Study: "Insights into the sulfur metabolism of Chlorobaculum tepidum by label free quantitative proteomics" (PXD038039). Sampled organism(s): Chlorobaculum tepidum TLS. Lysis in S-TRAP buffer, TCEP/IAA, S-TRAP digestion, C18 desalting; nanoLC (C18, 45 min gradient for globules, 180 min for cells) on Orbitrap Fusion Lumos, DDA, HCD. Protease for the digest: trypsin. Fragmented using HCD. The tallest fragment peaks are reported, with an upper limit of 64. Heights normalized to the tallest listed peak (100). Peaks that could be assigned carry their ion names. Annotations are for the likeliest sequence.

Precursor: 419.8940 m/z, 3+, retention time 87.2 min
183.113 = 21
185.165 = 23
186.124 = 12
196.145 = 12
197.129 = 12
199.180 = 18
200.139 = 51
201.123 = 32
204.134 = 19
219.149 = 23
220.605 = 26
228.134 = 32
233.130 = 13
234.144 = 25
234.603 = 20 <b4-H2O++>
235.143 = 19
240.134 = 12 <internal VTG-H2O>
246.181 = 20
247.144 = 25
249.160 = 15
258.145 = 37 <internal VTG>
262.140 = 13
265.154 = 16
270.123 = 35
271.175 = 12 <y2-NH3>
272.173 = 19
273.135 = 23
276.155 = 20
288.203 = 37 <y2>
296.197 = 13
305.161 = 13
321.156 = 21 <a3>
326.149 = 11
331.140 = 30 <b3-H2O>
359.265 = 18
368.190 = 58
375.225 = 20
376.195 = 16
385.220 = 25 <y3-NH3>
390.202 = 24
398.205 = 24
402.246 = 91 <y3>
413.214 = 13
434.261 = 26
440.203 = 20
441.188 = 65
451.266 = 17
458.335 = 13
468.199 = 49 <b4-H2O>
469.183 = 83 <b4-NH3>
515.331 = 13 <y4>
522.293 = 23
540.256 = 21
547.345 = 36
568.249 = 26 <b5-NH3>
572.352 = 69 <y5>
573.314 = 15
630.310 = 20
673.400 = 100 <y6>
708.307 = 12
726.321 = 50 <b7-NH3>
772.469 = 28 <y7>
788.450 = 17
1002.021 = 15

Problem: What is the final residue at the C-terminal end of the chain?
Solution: It is arginine (R).

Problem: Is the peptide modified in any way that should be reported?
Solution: No, there is none to report.

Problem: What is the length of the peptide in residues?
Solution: 11 amino acid residues.

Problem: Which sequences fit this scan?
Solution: QGYHVTGLNIR [very strong, 99%]

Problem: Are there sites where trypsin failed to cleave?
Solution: Missed sites: 0.